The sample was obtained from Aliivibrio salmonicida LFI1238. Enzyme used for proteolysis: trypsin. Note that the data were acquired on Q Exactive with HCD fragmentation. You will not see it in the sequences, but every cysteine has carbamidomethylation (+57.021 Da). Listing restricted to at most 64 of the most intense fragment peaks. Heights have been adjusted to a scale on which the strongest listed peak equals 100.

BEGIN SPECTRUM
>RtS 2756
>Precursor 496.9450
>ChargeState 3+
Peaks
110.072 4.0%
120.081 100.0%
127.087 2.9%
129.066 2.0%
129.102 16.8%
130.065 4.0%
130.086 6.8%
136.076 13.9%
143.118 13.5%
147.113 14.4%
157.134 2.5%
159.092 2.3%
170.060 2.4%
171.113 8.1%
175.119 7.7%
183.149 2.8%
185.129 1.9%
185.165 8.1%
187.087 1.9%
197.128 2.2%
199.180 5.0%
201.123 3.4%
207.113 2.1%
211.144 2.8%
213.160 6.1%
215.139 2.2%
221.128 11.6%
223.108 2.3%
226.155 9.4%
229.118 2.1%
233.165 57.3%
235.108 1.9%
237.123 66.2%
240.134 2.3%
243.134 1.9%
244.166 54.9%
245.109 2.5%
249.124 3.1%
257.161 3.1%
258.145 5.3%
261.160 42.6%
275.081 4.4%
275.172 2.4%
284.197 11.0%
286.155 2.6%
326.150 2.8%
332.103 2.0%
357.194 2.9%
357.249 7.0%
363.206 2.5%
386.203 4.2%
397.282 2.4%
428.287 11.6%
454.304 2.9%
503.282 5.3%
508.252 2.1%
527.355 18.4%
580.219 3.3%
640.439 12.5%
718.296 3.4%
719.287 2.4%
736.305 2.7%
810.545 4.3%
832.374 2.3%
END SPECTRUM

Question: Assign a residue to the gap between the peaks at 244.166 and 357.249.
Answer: Peak-to-peak difference 113.083; matches leucine or isoleucine (L/I), residue mass 113.084.

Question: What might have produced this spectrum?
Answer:
1. TFNCGVGLIVALPK - 0.99

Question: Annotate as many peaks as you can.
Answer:
120.08: immonium F
129.10: y1-H2O
130.09: y1-NH3
143.12: int. GL-CO
147.11: y1
157.13: int. AL-CO
171.11: int. GL
183.15: int. LP-CO
185.13: int. AL
185.17: int. IV-CO
211.14: int. LP
213.16: int. IV
221.13: a2
226.16: y2-H2O
244.17: y2
249.12: b2
275.08: int. NC
284.20: int. GLI
332.10: int. NCG
357.25: y3
397.28: int. LIVA
428.29: y4
527.36: y5
580.22: b5
640.44: y6
718.30: b7-H2O
719.29: b7-NH3
736.31: b7
810.55: y8
832.37: b8-NH3

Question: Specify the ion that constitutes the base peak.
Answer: Ion: immonium F. m/z: 120.081. Corresponds to the immonium ion of phenylalanine.

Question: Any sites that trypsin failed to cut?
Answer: The peptide contains none.

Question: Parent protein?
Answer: Phosphoribosylformylglycinamidine cyclo-ligase (purM, B6EJU3), residues 297 to 310.

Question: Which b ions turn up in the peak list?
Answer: b2, b5 and b7.